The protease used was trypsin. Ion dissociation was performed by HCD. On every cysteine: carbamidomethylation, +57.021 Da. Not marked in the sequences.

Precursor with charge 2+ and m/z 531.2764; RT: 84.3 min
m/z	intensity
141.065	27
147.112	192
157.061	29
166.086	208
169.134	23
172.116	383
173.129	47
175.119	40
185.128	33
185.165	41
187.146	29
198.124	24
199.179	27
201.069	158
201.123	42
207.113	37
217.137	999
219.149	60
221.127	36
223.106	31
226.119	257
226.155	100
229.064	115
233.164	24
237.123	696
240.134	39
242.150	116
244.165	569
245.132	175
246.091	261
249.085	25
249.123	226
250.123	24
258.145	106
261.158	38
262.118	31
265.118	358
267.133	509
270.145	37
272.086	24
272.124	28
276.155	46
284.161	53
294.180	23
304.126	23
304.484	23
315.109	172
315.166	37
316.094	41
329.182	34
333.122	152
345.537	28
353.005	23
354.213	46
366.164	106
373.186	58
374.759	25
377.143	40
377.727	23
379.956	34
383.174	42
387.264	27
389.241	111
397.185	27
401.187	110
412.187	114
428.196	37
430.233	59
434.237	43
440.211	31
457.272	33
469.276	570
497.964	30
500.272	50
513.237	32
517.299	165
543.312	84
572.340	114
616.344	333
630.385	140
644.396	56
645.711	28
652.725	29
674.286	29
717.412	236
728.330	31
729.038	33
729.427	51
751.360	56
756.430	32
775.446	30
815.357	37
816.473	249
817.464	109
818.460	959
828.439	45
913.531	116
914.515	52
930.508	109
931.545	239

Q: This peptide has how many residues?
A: Its length is 9 residues.

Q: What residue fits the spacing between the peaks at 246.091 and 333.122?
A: The separation is 87.031, consistent with serine (S) at residue mass 87.032.

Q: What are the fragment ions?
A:
m/z 147.112: y1 +K
m/z 244.165: y2 +P
m/z 469.276: y4 +PQ
m/z 616.344: y5 +F
m/z 729.427: y6 +L
m/z 930.508: y8 +NS
m/z 246.091: b2 +MN
m/z 333.122: b3 +S
m/z 226.155: y2-H2O
m/z 354.213: y3-H2O
m/z 229.064: b2-NH3
m/z 315.109: b3-H2O
m/z 316.094: b3-NH3
m/z 428.196: b4-H2O
m/z 315.166: int NSL
m/z 373.186: int FPQ

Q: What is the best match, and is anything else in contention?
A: MNSLFPQPK - secure, 99%
Likely co-fragmented peptide: MLTSLQLEK, charge 2, m/z 531.80; its peaks: b2 245.132, y2 276.155, y3 389.241, y4 517.299, y5 630.385, y6 717.412, y7 818.460, y8 931.545